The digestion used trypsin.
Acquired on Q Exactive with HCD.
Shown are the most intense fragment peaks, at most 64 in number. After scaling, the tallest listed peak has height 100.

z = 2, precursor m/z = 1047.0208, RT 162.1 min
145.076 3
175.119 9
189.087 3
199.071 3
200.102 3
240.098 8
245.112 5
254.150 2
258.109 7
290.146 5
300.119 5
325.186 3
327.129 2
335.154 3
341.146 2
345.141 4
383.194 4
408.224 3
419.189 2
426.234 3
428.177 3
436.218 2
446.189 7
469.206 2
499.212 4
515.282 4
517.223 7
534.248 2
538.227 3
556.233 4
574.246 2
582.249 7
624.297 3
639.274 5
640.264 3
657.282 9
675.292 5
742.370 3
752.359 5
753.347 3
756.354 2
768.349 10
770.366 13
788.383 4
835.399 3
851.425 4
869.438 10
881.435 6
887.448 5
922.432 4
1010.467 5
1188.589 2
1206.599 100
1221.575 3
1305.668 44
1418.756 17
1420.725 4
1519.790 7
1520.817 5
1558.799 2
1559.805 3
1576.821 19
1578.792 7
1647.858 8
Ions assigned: y1 (175.119) | y2 (290.146) | y3 (419.189) | y4 (582.249) | y6 (768.349) | y7 (881.435) | y8 (1010.467) | y10 (1206.599) | y12 (1418.756) | y10-H2O (1188.589) | b5-H2O (469.206)
Interpretation: TADQAGMVIPVEISVYEDR 85% / TADQAGMIVPVEISVYEDR 5%
The order of two neighbouring residues is in doubt.
Modified residues: none | Chemical formula: C90H145N23O32S | Theoretical neutral mass: 2092.0147 Da | Error: +5.9 ppm | Share of listed intensity explained: 37% | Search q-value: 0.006 | Observed mass: 2092.027 Da | Order taken from the database: T1-M7, V8-I9, P10-V11, S14-V15